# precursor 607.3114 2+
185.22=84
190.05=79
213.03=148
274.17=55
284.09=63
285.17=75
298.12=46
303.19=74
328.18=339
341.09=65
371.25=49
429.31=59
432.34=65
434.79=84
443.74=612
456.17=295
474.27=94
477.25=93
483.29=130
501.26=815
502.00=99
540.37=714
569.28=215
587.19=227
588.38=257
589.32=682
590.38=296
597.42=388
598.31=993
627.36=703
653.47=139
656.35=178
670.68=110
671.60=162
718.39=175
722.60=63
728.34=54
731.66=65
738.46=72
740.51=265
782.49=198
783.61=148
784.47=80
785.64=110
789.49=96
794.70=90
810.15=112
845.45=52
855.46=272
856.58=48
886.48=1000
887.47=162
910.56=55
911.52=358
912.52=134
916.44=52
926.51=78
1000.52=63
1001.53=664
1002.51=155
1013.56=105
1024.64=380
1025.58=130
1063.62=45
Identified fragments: 540.37 y(4), 627.36 y(5), 740.51 y(6), 855.46 y(7), 926.51 y(8), 1013.56 y(9), 474.27 b(5), 587.19 b(6), 722.60 y(6)-H2O, 341.09 b(4)-H2O, 456.17 b(5)-H2O, 569.28 b(6)-H2O, 656.35 b(7)-H2O, 916.44 b(9)-H2O, 598.31 parent-H2O++, 856.58 y(7) iso1
Candidates:
1. EASADLSPYVR(+6.02) (confidence 99%)
Modified residues: a heavy SILAC label on R11 | Share of listed intensity explained: 32% | Bond coverage: 6 of 10 | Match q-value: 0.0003 | Protein: AP-3 complex subunit beta-1 (AP3B1, O00203) | Neutral mass: 1212.608 Da

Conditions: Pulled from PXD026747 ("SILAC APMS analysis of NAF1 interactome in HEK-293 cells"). Sample organism: Homo sapiens. The sample: strain: Flp-In T-REx 293; material: cells; time: 3 h induction. Proteins were digested with trypsin. The instrument used was LTQ Orbitrap Elite. Fragment tolerance: 0.5 m/z.